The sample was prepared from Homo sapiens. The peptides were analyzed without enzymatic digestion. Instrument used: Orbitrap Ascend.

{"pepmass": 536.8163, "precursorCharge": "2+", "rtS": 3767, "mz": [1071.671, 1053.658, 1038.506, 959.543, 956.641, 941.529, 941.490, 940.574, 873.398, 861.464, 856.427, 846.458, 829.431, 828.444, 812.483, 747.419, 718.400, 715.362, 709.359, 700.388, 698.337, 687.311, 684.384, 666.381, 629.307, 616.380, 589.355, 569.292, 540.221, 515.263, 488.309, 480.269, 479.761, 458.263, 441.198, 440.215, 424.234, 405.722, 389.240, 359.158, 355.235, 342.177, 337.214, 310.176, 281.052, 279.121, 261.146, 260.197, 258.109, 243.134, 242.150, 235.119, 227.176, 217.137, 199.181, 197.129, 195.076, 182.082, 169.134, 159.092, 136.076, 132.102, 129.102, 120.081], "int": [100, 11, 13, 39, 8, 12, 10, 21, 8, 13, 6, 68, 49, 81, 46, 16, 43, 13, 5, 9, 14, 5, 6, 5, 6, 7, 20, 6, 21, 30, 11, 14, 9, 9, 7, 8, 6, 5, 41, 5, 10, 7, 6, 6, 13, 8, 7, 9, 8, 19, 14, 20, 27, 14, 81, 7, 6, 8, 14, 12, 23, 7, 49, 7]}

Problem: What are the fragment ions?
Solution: 132.10: y1 +L; 261.15: y2 +E; 389.24: y3 +K; 488.31: y4 +V; 589.36: y5 +T; 718.40: y6 +E; 846.46: y7 +Q; 959.54: y8 +L; 227.18: b2 +IL; 355.24: b3 +Q; 812.48: b7; 941.53: b8 +E; 243.13: y2-H2O; 700.39: y6-H2O; 828.44: y7-H2O; 829.43: y7-NH3; 666.38: b6-H2O; 199.18: a2; 242.15: internal-LQ; 258.11: internal-QE; 359.16: internal-QET; 458.26: internal-ETVK

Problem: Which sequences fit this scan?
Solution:
1. ILQETVKEL (99%)

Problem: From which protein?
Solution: Hexokinase HKDC1 (HKDC1, Q2TB90), residues 873 to 881.